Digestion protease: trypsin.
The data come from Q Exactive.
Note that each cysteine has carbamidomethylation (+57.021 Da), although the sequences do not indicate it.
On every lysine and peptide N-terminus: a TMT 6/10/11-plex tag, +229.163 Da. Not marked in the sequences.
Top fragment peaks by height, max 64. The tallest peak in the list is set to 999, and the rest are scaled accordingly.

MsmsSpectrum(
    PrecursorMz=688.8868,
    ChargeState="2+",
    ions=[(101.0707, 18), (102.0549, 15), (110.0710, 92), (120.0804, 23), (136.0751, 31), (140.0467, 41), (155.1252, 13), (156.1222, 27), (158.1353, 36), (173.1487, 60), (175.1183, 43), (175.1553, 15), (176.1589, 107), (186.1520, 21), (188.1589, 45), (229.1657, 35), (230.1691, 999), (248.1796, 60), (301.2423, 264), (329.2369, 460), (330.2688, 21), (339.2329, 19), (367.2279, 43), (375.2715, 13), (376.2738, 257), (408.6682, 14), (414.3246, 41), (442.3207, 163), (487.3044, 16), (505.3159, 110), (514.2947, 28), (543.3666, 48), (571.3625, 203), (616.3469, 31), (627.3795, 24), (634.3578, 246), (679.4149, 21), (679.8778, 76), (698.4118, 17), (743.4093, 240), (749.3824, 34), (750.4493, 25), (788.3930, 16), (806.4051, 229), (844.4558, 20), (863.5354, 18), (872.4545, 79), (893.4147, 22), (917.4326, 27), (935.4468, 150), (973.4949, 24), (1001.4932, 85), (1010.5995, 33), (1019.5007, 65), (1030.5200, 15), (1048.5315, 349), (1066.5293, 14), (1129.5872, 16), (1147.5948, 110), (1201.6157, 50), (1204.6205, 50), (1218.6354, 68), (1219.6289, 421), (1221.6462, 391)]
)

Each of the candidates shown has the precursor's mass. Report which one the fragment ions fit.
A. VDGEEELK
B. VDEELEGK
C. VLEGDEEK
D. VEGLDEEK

VLEGDEEK, candidate C.

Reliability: firm, 99%
Peak assignments:
* 376.2738 = y1
* 505.3159 = y2
* 634.3578 = y3
* 749.3824 = y4
* 806.4051 = y5
* 935.4468 = y6
* 1048.5315 = y7
* 329.2369 = b1
* 442.3207 = b2
* 571.3625 = b3
* 743.4093 = b5
* 872.4545 = b6
* 1001.4932 = b7
* 487.3044 = y2-H2O
* 616.3469 = y3-H2O
* 788.3930 = y5-H2O
* 917.4326 = y6-H2O
* 1030.5200 = y7-H2O
* 301.2423 = a1
* 414.3246 = a2
* 543.3666 = a3
* 844.4558 = a6
* 973.4949 = a7
* 679.8778 = prec-H2O++
* 102.0549 = imm. E
* 230.1691 = tag ion